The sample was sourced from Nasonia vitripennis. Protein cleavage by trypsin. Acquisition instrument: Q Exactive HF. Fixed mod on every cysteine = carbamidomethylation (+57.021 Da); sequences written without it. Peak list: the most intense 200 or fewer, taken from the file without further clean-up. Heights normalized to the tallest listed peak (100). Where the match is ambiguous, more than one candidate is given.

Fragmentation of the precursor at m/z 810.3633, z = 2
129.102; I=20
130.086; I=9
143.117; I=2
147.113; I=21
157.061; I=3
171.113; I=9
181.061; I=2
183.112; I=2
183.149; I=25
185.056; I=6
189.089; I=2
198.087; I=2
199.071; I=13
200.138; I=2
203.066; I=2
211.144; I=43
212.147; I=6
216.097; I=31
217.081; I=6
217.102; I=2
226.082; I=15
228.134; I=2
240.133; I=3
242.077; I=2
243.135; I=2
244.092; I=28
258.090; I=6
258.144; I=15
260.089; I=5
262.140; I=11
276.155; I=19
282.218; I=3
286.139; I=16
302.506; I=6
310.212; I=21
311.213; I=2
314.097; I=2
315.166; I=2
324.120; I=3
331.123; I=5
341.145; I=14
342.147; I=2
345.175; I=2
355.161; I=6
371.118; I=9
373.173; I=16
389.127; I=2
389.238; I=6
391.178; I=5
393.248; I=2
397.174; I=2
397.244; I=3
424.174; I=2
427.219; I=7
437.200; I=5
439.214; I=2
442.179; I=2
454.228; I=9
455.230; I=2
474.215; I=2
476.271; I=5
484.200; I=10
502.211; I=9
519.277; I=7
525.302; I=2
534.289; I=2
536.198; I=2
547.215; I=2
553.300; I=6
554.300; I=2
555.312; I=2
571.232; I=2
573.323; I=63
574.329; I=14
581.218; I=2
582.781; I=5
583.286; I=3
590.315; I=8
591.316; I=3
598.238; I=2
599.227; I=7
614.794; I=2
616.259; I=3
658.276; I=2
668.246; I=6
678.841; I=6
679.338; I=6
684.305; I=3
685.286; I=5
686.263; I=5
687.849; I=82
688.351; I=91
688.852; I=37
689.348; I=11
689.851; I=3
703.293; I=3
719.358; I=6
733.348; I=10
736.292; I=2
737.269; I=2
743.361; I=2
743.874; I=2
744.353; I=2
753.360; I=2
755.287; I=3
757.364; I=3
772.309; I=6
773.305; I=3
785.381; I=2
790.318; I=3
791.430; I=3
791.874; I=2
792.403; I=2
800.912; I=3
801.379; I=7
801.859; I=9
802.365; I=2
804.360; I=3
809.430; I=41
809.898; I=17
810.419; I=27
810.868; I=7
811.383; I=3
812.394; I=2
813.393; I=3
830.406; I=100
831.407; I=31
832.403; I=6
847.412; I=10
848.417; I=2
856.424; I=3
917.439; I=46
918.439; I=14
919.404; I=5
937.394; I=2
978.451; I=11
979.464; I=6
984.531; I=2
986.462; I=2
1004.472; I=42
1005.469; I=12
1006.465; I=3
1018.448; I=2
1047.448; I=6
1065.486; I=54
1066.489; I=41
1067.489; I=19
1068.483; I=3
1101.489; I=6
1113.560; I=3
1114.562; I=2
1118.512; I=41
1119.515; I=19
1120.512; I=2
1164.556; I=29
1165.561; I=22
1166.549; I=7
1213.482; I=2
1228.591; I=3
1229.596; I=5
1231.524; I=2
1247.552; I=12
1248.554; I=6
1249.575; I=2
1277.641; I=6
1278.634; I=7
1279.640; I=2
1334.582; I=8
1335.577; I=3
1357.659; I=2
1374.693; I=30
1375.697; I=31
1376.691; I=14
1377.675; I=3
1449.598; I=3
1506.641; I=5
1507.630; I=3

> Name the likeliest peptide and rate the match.
1) LGDSENSSPCPSIEK (firm)

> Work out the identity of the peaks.
y1	147.113
y2	276.155
y3	389.238
y4	476.271
y5	573.323
y6	733.348
y7	830.406
y8	917.439
y9	1004.472
y10	1118.512
y11	1247.552
y12	1334.582
y13	1449.598
y14	1506.641
b2	171.113
b3	286.139
b4	373.173
b5	502.211
b6	616.259
b7	703.293
b8	790.318
y1-H2O	129.102
y1-NH3	130.086
y5-H2O	555.312
y7-NH3	813.393
y9-H2O	986.462
y10-NH3	1101.489
b4-H2O	355.161
b5-H2O	484.200
b6-H2O	598.238
b6-NH3	599.227
b7-H2O	685.286
b7-NH3	686.263
b8-H2O	772.309
b12-H2O	1213.482
a2	143.117
a3	258.144
a4	345.175
a5	474.215
parent-NH3²⁺	801.859
internal DS-H2O	185.056
internal SE-CO	189.089
internal SE-H2O	199.071
internal DS	203.066
internal EN-CO	216.097
internal SE	217.081
internal EN-H2O	226.082
internal GDS-H2O	242.077
internal IE	243.135
internal EN	244.092
internal PC	258.090
internal GDS	260.089
internal SEN	331.123
internal GDSE	389.127
internal PSIE	427.219
internal SPCP	442.179
internal PCPSIE	684.305
internal EN-CO isotope	217.102
y5 isotope	574.329
parent-NH3²⁺ isotope	802.365
y7 isotope	831.407
y7 2nd isotope	832.403
y8 isotope	918.439
y9 isotope	1005.469
y9 2nd isotope	1006.465
y10 isotope	1119.515
y10 2nd isotope	1120.512
y11 isotope	1248.554
y12 isotope	1335.577

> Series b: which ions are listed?
b2, b3, b4, b5, b6, b7 and b8.